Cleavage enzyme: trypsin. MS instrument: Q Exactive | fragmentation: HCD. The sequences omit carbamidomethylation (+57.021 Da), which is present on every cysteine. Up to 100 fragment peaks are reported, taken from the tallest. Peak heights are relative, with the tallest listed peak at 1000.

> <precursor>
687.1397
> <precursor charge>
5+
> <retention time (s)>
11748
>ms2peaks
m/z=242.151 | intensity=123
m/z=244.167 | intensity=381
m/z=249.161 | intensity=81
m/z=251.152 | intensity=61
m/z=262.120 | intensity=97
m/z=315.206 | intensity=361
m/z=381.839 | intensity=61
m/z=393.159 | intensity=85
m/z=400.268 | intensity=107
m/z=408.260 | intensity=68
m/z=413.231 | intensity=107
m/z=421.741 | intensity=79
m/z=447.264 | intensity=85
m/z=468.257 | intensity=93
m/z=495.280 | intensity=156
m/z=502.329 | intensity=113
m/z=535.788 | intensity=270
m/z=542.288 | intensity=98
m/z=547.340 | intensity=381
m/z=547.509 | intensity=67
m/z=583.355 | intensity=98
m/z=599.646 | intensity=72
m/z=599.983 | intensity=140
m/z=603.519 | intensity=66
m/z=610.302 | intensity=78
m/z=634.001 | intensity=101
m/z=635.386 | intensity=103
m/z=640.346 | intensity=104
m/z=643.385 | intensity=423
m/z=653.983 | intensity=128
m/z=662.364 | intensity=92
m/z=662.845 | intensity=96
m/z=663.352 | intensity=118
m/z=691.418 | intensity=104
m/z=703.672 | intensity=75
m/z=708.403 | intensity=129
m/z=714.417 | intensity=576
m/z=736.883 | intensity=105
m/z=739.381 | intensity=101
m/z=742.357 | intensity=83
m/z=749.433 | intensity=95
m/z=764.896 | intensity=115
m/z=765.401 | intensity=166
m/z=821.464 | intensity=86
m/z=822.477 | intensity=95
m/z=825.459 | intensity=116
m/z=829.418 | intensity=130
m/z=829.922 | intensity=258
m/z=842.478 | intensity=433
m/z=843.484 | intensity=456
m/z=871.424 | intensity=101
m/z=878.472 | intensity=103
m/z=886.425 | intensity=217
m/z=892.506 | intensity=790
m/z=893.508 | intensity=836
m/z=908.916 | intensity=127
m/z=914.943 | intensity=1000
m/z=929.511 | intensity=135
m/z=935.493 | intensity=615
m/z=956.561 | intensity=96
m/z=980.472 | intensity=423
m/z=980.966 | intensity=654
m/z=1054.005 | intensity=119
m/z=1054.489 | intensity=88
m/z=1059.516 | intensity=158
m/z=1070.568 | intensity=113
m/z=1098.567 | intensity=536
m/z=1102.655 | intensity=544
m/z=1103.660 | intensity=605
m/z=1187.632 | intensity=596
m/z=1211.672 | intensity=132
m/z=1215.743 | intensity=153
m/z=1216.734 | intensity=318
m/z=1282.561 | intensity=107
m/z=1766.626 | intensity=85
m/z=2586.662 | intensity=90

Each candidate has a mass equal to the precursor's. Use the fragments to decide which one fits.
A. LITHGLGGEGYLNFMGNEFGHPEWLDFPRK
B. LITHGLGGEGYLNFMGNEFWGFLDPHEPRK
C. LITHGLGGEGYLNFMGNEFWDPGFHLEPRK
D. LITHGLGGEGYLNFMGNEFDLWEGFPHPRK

Option A.

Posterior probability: 0.99
Annotated peaks:
- 914.943: y15++
- 980.966: y16++ 13C
- 935.493: b10
- 1187.632: y9
- 1098.567: b11
- 980.472: y16++
- 547.340: y4
- 829.922: y13++ 13C
- 886.425: y14++
- 765.401: y12++ 13C
- 1211.672: b12
- 829.418: y13++
- 653.983: y16+++
- 1054.005: y17++
- 663.352: b13++
- 764.896: y12++
- 1070.568: a11
- 400.268: y3
- 736.883: b14++
- 878.472: b9
- 635.386: b6
- 662.845: y10++
- 749.433: b8
- 468.257: b10++
- 662.364: y5
- 1054.489: b20++
- 393.159: int(NFM)
- 447.264: b4-H2O
- 610.302: y15+++
Probable second peptide in the scan: LVHPNFIAPLLQASAAVAPK (3+), giving y2 244.167, y3 315.206, y7 643.385, y8 714.417, y9 842.478, b8 892.506